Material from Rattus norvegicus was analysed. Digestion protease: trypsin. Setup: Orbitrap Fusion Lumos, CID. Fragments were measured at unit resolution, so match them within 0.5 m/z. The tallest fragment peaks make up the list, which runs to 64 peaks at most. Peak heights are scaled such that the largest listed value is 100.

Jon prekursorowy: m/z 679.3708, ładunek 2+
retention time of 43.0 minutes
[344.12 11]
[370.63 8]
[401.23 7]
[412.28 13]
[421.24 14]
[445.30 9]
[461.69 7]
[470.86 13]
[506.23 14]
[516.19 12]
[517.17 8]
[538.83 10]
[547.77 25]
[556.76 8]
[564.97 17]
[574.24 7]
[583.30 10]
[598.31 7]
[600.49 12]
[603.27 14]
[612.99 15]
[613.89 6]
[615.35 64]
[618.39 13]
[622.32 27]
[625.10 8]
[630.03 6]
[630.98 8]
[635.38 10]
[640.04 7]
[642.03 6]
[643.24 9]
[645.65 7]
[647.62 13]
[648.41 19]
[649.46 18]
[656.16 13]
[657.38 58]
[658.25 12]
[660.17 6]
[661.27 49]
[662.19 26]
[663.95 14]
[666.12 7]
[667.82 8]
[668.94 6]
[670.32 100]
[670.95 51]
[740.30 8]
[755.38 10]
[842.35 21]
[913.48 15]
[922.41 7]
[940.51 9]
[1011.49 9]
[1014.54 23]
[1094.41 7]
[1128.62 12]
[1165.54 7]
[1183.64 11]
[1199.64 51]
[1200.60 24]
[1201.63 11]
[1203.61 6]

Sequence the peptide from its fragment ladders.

Precursor m/z 679.3708, charge 2+, neutral mass 1356.727 Da.

y ladder from the C-terminus, baseline water + proton = 19.018:
y(n) 618.39: +599.37 = an unresolved gap
y(n) 755.38: +136.99 = H
y(n) 842.35: +86.97 = S
y(n) 913.48: +71.13 = A
y(n) 1014.54: +101.06 = T
MH+ minus the last y ion: 343.19 = N with the terminal +229.16

Stepping through the b ions from the N-terminus, beginning from a proton (1.007):
b1 344.12: +343.11 = N with the terminal +229.16
b2 445.30: +101.18 = T
b3 516.19: +70.89 = A
b4 603.27: +87.08 = S
b5 740.30: +137.03 = H
b7 940.51: +200.21 = possibly A + E, or L/I + S, or T + V (order not shown)
b8 1011.49: +70.98 = A
b10 1183.64: +172.15 = possibly A + T, or D + G (order not shown)
End of the b ladder to MH+ - H2O: 156.08 = R

That gives [+229.1629]-NTASH(200.21 Da)A(172.15 Da)R; these steps do not settle the rest.

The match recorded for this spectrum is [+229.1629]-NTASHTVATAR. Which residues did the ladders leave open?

The gap of 200.21 is TV, calculated 200.116.
The gap of 172.15 is TA, calculated 172.085.
Total: 1356.731 Da calculated, 1356.727 Da from the precursor.

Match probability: 99%
Marked peaks: 344.12 is b1 | 401.23 is y4-NH3 | 445.30 is b2 | 470.86 is b7++ | 506.23 is b8++ | 516.19 is b3 | 556.76 is b9++ | 603.27 is b4 | 618.39 is y6 | 670.32 is prec-H2O++ | 740.30 is b5 | 755.38 is y7 | 842.35 is y8 | 913.48 is y9 | 922.41 is b7-H2O | 940.51 is b7 | 1011.49 is b8 | 1014.54 is y10 | 1165.54 is b10-H2O | 1183.64 is b10